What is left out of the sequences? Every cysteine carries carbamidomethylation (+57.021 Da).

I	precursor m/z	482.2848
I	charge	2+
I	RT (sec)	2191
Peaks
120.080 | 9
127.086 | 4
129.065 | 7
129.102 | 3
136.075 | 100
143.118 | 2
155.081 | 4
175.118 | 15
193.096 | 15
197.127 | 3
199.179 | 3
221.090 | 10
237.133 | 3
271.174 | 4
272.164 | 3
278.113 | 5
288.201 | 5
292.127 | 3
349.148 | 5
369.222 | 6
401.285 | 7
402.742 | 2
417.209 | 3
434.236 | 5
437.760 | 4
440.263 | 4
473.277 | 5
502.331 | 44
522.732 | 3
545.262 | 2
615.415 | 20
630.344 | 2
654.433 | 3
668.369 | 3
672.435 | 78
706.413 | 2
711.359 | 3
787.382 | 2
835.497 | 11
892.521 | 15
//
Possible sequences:
- AGYGLTLLR - 99%
Mods: none | Chemical formula: C44H74N12O12 | Monoisotopic mass: 962.5549 Da | Error: +0.1 ppm | Bonds covered: 8 of 8 | Neutral mass: 962.555 Da | Order not shown by the fragments: none
Labelled peaks:
y1+ 175.118
y2+ 288.201
y3+ 401.285
y4+ 502.331
y5+ 615.415
y6+ 672.435
y7+ 835.497
y8+ 892.521
b2+ 129.065
b3+ 292.127
b4+ 349.148
y2-NH3+ 271.174
y8-H2O++ 437.760
prec-H2O++ 473.277
internal GY-CO 193.096
internal GY 221.090
internal GYG 278.113
immonium Y 136.075

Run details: The peptides result from digestion with trypsin. Fragment spectra were generated by HCD and measured on Orbitrap Exploris 480.